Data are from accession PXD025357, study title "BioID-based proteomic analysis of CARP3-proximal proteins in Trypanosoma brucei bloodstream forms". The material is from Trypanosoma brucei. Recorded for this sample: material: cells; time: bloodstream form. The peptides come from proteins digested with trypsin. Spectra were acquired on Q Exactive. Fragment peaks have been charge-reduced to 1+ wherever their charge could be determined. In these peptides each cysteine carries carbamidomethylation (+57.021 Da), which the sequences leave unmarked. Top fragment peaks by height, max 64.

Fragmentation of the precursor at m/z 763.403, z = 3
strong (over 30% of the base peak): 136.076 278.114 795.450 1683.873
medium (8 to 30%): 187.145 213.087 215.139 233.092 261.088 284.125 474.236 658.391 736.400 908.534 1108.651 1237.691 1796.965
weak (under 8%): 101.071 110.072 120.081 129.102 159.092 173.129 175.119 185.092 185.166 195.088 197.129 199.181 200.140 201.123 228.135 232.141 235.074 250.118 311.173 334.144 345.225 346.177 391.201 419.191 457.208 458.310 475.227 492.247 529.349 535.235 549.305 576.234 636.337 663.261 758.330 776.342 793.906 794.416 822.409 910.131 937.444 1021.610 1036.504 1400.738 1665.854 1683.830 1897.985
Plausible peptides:
  YNITLPDAYESLIHEALLGR (prob. 99%)
Mods: none | Monoisotopic mass: 2287.1848 Da | Cleavages seen: 17 of 19 | Taxon: Trypanosoma brucei | Measured neutral mass: 2287.187 Da | Stretches of unproven order: Y1-N2, A8-Y9
Labelled peaks: 110.072 immonium H, 136.076 immonium Y, 173.129 internal SL-CO, 175.119 y1, 185.092 internal PD-CO, 187.145 internal IT-CO, 197.129 internal IT-H2O, 200.140 internal NI-CO, 201.123 internal SL, 213.087 internal PD, 215.139 internal IT, 228.135 internal NI, 232.141 y2, 250.118 a2, 261.088 b2-NH3, 278.114 b2, 284.125 internal PDA, 345.225 y3, 391.201 b3, 458.310 y4, 474.236 b4-H2O, 492.247 b4, 529.349 y5, 576.234 internal PDAYE, 658.391 y6, 663.261 internal PDAYES, 736.400 y13^2+, 793.906 y14^2+, 795.450 y7, 908.534 y8, 1021.610 y9, 1108.651 y10, 1237.691 y11, 1665.854 y15-H2O, 1683.873 y15, 1796.965 y16